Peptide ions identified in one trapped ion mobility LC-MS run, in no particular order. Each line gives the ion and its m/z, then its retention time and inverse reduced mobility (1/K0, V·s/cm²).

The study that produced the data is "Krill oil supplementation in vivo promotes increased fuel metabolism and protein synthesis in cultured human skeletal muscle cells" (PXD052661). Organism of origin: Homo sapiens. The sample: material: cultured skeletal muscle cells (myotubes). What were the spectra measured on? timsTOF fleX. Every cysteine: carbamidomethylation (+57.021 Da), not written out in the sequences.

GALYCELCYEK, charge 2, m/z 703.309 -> 1/K0 0.917, RT 24.3 min
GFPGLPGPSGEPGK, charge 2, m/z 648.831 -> 1/K0 0.852, RT 27.0 min
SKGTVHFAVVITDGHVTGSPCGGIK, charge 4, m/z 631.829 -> 1/K0 0.858, RT 23.9 min
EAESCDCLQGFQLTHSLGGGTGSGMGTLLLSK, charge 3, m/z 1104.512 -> 1/K0 1.009, RT 43.4 min
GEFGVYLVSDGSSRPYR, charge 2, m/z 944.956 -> 1/K0 1.098, RT 27.8 min
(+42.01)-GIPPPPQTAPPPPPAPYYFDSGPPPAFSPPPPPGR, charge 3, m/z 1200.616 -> 1/K0 1.117, RT 53.2 min
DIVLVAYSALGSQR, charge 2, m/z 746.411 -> 1/K0 0.996, RT 41.9 min
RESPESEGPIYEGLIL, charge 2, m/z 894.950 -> 1/K0 1.012, RT 42.0 min
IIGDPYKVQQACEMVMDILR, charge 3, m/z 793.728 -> 1/K0 0.865, RT 53.3 min
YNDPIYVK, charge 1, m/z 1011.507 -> 1/K0 1.273, RT 17.7 min
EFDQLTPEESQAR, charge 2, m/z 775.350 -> 1/K0 0.925, RT 20.2 min
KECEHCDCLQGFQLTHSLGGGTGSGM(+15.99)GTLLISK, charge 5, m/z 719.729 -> 1/K0 0.908, RT 31.1 min
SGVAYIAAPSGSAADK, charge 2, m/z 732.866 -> 1/K0 0.909, RT 19.0 min
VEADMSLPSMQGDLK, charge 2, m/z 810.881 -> 1/K0 0.956, RT 31.3 min
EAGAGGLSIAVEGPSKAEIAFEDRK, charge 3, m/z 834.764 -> 1/K0 1.004, RT 30.3 min
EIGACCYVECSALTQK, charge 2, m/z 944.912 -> 1/K0 1.040, RT 25.7 min
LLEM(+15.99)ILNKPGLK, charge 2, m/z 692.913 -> 1/K0 0.947, RT 27.5 min
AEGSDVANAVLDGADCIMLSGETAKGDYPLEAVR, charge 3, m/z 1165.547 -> 1/K0 1.075, RT 51.8 min
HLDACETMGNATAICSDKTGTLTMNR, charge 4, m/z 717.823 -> 1/K0 0.898, RT 24.1 min
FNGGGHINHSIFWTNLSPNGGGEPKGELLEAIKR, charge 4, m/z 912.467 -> 1/K0 0.986, RT 33.8 min
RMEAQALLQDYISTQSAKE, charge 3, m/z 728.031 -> 1/K0 0.888, RT 34.0 min
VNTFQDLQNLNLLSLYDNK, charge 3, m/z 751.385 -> 1/K0 0.886, RT 53.8 min
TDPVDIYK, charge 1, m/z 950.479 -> 1/K0 1.275, RT 18.0 min
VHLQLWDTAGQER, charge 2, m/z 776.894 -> 1/K0 0.949, RT 25.4 min
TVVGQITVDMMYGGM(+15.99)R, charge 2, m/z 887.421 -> 1/K0 0.996, RT 37.5 min
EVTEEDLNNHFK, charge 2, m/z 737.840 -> 1/K0 0.934, RT 15.6 min